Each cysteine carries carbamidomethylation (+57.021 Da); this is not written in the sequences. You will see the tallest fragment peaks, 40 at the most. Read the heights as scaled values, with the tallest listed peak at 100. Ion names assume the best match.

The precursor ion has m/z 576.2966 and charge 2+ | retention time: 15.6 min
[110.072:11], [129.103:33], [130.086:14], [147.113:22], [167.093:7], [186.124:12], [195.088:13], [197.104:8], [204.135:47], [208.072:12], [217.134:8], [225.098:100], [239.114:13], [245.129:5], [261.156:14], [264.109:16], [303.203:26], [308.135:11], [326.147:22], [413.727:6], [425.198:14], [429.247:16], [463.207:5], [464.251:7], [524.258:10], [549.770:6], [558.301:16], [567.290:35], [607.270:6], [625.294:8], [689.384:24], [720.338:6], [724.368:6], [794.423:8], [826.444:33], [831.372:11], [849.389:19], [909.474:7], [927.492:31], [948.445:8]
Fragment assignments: 225.098 [b2]; 204.135 [y2]; 567.290 [precursor-H2O^2+]; 129.103 [y1-H2O]; 826.444 [y8]; 927.492 [y9]; 303.203 [y3]; 689.384 [y7]; 326.147 [b3]; 147.113 [y1]; 849.389 [b8]; 425.198 [b8^2+]; 130.086 [y1-NH3]; 195.088 [internal HG]; 239.114 [internal HT]; 186.124 [y2-H2O]; 831.372 [b8-H2O]; 308.135 [b3-H2O]; 110.072 [Imm-H]; 197.104 [a2]; 948.445 [b9]; 167.093 [internal HG-CO]; 464.251 [y9^2+]; 909.474 [y9-H2O]; 413.727 [y8^2+]; 720.338 [b7]; 463.207 [b4]
Best match: SHTHGSLEVGK
Confidence in the match: 0.99
Alternative assignments: none found
Modifications: none; Molecular formula: C48H78N16O17; Explained intensity: 81%; Bonds covered: 7 of 10; Protein match: Probable imidazolonepropionase (AMDHD1, Q96NU7); Location: 377-387; Taxon: Homo sapiens

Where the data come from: The sample is from Homo sapiens. Sample conditions: method: Q Exactive, LC-MS/MS. The digest was prepared with trypsin. The peptide ions were fragmented by HCD.